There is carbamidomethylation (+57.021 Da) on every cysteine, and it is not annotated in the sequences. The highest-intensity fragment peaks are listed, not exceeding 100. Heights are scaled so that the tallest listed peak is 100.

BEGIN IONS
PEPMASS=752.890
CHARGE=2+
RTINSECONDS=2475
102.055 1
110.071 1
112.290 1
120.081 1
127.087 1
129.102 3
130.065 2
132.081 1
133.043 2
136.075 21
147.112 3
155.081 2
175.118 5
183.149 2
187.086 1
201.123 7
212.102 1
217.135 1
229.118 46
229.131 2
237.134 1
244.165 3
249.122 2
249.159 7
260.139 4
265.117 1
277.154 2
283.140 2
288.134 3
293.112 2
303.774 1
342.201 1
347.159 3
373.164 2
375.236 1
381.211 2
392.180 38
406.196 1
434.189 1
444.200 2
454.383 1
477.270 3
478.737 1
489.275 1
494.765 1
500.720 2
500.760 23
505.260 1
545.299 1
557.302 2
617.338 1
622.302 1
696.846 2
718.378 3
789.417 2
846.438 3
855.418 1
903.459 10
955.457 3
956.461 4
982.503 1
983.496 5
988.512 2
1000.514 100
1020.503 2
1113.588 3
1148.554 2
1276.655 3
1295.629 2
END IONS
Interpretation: VEYLPGGATQNSLR (0.99)
Modifications: none
Monoisotopic mass: 1503.7682 Da
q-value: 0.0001
Source protein: Adenosine kinase (LOC116298541, A0A6P8IBL1)
Observed mass: 1503.765 Da
Assigned peaks: 102.055 (E immonium); 127.087 (internal PG-CO); 136.075 (Y immonium); 155.081 (internal PG); 175.118 (y1+); 201.123 (a2+); 212.102 (internal PGG); 229.118 (b2+); 249.159 (internal YL-CO); 265.117 (internal EY-CO); 277.154 (internal YL); 283.140 (internal PGGA); 293.112 (internal EY); 375.236 (y3+); 392.180 (b3+); 406.196 (internal EYL); 477.270 (a4+); 489.275 (y4+); 500.760 (y10++); 505.260 (b4+); 557.302 (y11++); 617.338 (y5+); 718.378 (y6+); 789.417 (y7+); 846.438 (y8+); 903.459 (y9+); 982.503 (y10-H2O+); 983.496 (y10-NH3+); 1000.514 (y10+); 1113.588 (y11+); 1276.655 (y12+)

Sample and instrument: In terms of species, the sample is from Actinia fragacea. Sample conditions: material: nematocysts; extract: SDT buffer protein extract, trypsin digest. Proteolytic enzyme: trypsin. Run on Q Exactive HF.